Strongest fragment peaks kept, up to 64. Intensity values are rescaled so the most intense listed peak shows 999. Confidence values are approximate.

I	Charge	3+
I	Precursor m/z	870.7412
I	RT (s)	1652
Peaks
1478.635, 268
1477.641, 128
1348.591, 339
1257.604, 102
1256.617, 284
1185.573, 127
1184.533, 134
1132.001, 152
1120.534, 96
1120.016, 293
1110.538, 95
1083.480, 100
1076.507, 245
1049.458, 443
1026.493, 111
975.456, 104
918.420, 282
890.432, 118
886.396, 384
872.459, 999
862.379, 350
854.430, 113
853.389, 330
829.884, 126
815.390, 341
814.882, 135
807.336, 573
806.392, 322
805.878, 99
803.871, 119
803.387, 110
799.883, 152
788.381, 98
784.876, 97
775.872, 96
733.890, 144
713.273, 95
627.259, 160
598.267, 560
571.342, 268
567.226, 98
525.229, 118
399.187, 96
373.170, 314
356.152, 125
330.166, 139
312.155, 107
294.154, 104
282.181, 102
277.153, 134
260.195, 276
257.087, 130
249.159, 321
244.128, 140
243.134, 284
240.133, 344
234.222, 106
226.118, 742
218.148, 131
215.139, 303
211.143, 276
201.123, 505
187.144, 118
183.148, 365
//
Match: (carb)-SLESTTLTEKEGEIYC(cam)KGC(cam)YAK (90%)
Mods: carbamylation on the N-terminus, carbamidomethylation on C16 and carbamidomethylation on C19
Mass error: +1.1 ppm
Matched intensity: 32%
Bond coverage: 10 of 21
From protein: Cysteine and glycine-rich protein 2 (CSRP2, Q16527)
Residues: 152-173
Taxon: Homo sapiens
Measured neutral mass: 2609.202 Da
Residues whose order the peaks leave open: S1-L2, S4-L7, T8-E9, G12-I14, C16-K17, G18-Y20, A21-K22
Peak labels:
201.123  y2-17
218.148  y2
226.118  b2-18
244.128  b2
312.155  internal LES-18
330.166  internal LES
373.170  b3
525.229  y8^2
598.267  y5
803.387  y13^2
886.396  y7
918.420  y15^2
1026.493  b18-18^2
1049.458  y8
1110.538  y19-18^2
1348.591  y11
1477.641  y12

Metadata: Organism(s): Homo sapiens. Tissue protein digested; peptides fractionated by basic reversed-phase LC into 12 fractions; label-free LC-MS/MS on Q Exactive (data-dependent acquisition), duplicate injections. Sample details: material: lung tissue; clinical group: lung squamous cell carcinoma tumor; method: label-free LC-MS/MS, Q Exactive, basic reversed-phase fractionation; fraction: bRPLC fraction 09. The digestion used trypsin. Which fragmentation method? HCD.